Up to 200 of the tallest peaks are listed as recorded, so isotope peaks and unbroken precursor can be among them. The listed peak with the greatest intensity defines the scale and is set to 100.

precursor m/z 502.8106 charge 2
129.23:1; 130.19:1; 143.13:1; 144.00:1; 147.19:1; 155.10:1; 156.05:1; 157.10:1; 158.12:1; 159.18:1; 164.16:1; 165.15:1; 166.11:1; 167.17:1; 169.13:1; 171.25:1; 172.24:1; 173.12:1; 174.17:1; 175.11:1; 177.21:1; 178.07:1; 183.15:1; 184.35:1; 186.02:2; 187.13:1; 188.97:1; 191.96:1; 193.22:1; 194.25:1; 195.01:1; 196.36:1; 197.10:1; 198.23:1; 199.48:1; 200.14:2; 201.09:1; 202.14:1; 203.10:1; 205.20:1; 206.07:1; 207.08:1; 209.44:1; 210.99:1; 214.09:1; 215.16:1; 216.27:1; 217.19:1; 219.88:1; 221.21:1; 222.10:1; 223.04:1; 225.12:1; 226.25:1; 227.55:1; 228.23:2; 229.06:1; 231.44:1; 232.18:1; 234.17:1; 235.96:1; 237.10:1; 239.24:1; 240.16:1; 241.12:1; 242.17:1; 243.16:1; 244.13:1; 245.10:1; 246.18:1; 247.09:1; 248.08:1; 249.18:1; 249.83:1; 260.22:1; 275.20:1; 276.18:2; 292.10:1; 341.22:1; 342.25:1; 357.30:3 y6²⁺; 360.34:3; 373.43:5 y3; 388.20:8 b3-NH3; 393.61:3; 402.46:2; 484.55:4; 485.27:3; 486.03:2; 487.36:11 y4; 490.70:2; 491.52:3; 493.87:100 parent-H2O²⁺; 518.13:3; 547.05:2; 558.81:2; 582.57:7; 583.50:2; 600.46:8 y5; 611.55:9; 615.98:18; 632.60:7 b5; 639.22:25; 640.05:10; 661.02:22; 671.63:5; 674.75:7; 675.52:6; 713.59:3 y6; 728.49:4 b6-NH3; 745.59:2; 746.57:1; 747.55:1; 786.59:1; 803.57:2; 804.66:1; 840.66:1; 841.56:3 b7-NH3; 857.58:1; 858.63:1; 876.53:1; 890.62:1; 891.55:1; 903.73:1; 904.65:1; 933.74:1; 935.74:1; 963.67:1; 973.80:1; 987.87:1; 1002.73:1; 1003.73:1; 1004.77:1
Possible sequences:
- QYILNLIK (confidence 0.99)
Explained intensity: 46% | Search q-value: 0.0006 | Species: Staphylococcus aureus | Measured neutral mass: 1003.607 Da | Order not fixed by the main ion series: Q1-Y2, L6-K8

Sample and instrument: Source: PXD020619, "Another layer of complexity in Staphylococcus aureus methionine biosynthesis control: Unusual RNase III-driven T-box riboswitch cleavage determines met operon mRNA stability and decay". Sample species: Staphylococcus aureus subsp. aureus str. Newman. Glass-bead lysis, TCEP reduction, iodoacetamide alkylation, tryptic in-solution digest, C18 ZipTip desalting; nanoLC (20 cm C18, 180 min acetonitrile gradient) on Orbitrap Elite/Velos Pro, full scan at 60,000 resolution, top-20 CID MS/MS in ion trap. Recorded for this sample: strain: Newman; material: cells; medium: chemically defined medium without methionine; treatment: methionine addition after methionine deprivation; dose: 10 mM methionine. Proteins were proteolysed with trypsin. MS2 resolution: low (0.5 m/z tolerance).